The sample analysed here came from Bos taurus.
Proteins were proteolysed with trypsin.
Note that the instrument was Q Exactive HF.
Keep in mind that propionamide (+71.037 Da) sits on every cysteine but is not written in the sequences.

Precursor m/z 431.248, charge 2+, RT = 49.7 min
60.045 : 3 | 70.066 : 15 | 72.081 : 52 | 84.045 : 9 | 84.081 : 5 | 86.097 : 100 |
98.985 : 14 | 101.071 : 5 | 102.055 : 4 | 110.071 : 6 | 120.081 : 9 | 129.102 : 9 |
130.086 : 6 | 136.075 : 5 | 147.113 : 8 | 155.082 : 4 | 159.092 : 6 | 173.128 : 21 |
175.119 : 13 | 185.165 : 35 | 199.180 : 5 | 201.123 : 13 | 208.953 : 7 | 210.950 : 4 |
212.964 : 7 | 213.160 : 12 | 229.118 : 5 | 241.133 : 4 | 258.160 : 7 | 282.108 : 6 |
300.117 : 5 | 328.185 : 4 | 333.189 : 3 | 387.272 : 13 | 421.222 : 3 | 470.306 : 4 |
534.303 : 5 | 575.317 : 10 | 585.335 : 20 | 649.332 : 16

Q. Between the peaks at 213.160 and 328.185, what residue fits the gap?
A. For a gap of 115.025, the match is aspartate (D), with residue mass 115.027.

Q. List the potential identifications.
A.
#1 VLDLVM(+15.99)R: fairly confident

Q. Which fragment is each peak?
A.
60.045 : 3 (unassigned) | 70.066 : 15 (unassigned) | 72.081 : 52 (imm(V)) | 84.045 : 9 (unassigned) | 84.081 : 5 (unassigned) | 86.097 : 100 (imm(L/I)) |
98.985 : 14 (unassigned) | 101.071 : 5 (unassigned) | 102.055 : 4 (unassigned) | 110.071 : 6 (unassigned) | 120.081 : 9 (unassigned) | 129.102 : 9 (unassigned) |
130.086 : 6 (unassigned) | 136.075 : 5 (unassigned) | 147.113 : 8 (unassigned) | 155.082 : 4 (unassigned) | 159.092 : 6 (unassigned) | 173.128 : 21 (unassigned) |
175.119 : 13 (y1) | 185.165 : 35 (a2) | 199.180 : 5 (unassigned) | 201.123 : 13 (int(LD-CO)) | 208.953 : 7 (unassigned) | 210.950 : 4 (unassigned) |
212.964 : 7 (unassigned) | 213.160 : 12 (b2) | 229.118 : 5 (int(LD)) | 241.133 : 4 (unassigned) | 258.160 : 7 (unassigned) | 282.108 : 6 (unassigned) |
300.117 : 5 (unassigned) | 328.185 : 4 (b3) | 333.189 : 3 (unassigned) | 387.272 : 13 (unassigned) | 421.222 : 3 (y3) | 470.306 : 4 (y4-CH4SO) |
534.303 : 5 (y4) | 575.317 : 10 (unassigned) | 585.335 : 20 (y5-CH4SO) | 649.332 : 16 (y5)

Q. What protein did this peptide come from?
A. Clustered mitochondria protein homolog (CLUH, A0A3Q1LJJ5), residues 986 to 992.

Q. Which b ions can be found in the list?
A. b2 and b3.